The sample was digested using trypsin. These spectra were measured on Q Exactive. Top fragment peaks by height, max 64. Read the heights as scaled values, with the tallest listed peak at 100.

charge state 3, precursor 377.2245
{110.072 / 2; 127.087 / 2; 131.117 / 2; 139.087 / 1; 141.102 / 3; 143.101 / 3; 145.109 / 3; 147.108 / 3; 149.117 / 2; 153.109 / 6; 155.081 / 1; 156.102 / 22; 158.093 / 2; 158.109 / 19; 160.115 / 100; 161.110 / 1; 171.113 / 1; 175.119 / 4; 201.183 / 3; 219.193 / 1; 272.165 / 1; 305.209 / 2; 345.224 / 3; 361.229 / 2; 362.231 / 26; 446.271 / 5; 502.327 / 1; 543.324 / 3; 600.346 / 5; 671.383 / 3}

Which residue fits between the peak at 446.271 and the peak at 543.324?
The gap equals 97.053 and corresponds to proline (P), which has a residue mass of 97.053.

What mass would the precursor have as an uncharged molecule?
1128.652 Da = 3 × (m/z − 1.00728).

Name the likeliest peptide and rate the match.
[iTRAQ8plex]-GPAGPTGLR
Confidence: 0.99
Other possibilities: none in contention

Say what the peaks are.
175.119 y(1)+, 345.224 y(3)+, 446.271 y(4)+, 543.324 y(5)+, 272.165 y(5)++, 600.346 y(6)+, 671.383 y(7)+, 362.231 b(1)+, 158.093 y(1)-NH3+, 502.327 a(3)+

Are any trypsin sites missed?
None.

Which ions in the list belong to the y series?
y1, y3, y4, y5, y6 and y7.